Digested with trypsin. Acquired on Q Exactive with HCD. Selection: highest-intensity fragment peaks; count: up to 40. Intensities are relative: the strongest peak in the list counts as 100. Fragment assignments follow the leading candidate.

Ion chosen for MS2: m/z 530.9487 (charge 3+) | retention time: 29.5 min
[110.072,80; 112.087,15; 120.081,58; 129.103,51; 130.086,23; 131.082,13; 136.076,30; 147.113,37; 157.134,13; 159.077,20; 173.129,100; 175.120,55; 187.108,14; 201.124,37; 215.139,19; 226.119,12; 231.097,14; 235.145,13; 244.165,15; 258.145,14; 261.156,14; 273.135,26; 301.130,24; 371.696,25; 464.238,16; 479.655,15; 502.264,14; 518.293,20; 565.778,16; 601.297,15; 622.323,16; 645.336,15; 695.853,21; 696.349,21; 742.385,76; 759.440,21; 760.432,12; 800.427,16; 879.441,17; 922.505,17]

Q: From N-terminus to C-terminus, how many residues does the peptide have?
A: Residue count: 14.

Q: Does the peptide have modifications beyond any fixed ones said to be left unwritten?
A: None.

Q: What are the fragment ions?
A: 175.12 -> y1, 645.34 -> y6, 742.39 -> y7, 371.70 -> y7++, 879.44 -> y8, 565.78 -> y10++, 622.32 -> y11++, 695.85 -> y12++, 464.24 -> y12+++, 201.12 -> b2, 173.13 -> a2, 110.07 -> immonium H, 112.09 -> immonium R-NH3, 120.08 -> immonium F, 696.35 -> y12++ 13C

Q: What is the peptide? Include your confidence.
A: SLFINHHPPGQTSR
Certainty: 99%